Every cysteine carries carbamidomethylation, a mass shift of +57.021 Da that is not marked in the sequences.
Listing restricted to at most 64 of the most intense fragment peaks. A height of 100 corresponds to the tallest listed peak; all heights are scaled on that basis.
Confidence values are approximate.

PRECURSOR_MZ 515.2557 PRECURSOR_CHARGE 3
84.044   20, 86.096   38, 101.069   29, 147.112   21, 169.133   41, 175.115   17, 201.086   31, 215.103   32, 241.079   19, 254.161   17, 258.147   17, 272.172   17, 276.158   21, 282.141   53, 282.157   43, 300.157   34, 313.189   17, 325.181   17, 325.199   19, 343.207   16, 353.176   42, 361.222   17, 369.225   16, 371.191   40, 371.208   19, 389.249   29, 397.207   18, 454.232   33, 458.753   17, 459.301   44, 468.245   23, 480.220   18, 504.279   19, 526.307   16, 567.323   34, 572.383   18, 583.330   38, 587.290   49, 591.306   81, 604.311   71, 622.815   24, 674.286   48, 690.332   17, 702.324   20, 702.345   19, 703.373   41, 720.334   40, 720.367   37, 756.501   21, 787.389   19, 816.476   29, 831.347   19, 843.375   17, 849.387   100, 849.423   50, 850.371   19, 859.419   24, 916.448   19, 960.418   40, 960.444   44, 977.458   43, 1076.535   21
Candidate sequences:
1. EAVAPVQEESDLEK [firm]
Mods: none | Molecular formula: C65H106N16O27 | Monoisotopic mass: 1542.7413 Da | Bond coverage: 10 of 13 | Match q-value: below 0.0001 | Taxon: Homo sapiens | Precursor neutral mass: 1542.745 Da
Assigned peaks: 84.04 Imm-E-H2O | 86.10 Imm-L/I | 147.11 y1 | 201.09 b2 | 258.15 y2-H2O | 276.16 y2 | 282.14 b3-H2O | 300.16 b3 | 353.18 b4-H2O | 371.19 b4 | 454.23 internal PVQE | 468.25 b5 | 480.22 y8-H2O++ | 567.32 b6 | 587.29 y10++ | 591.31 y5 | 622.82 y11++ | 702.32 y6-H2O | 720.33 y6 | 849.39 y7 | 960.42 y8-NH3 | 977.46 y8

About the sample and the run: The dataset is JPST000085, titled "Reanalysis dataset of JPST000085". The sample was prepared from Homo sapiens. Sample details: strain: 585A1 induced pluripotent stem cell line; material: cells. Protein digestion was performed with trypsin. The experiment used TripleTOF 5600 as its mass spectrometer.